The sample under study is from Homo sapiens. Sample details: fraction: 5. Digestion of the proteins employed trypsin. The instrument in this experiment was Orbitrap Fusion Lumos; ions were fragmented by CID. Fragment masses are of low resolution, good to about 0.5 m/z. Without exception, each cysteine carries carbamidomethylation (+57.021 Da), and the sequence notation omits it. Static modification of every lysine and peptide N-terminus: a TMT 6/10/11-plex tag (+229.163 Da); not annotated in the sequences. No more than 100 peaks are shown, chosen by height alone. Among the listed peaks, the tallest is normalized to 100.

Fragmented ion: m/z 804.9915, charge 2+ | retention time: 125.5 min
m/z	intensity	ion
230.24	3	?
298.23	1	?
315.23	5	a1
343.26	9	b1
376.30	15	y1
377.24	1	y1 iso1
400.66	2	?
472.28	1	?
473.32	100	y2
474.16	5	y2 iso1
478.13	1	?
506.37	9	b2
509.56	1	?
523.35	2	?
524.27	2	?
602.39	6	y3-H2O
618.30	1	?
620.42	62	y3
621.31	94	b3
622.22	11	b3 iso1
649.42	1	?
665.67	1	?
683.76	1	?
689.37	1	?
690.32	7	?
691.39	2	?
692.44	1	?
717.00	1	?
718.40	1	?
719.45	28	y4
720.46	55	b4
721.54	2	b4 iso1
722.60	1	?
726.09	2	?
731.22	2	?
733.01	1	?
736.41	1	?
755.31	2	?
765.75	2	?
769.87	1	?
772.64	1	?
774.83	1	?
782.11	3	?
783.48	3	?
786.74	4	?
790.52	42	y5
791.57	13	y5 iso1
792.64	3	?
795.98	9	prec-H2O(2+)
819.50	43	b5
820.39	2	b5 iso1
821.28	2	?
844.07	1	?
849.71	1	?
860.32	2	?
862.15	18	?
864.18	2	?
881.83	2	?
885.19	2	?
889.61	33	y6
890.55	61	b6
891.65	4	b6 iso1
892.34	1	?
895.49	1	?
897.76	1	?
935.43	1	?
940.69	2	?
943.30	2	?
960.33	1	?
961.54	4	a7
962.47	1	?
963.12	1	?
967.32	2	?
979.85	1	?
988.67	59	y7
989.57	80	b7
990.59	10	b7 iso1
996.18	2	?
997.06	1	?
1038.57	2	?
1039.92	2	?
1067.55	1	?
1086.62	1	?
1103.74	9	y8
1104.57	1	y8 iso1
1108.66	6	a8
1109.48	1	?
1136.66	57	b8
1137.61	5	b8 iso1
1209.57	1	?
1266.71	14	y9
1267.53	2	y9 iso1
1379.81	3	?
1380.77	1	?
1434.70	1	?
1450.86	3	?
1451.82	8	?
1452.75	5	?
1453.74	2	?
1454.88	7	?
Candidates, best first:
  LYDVVAVFPK (prob. 0.99)
Formula: C73[13C]8H127N13[15N]2O18
Theoretical neutral mass: 1607.9693 Da
Error: -0.5 ppm
Bonds covered: 9 of 9
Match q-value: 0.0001
Protein: Ribonuclease P protein subunit p30 (RPP30, P78346)
Residues: 99-108
Organism: Homo sapiens
Residues whose order the peaks leave open: none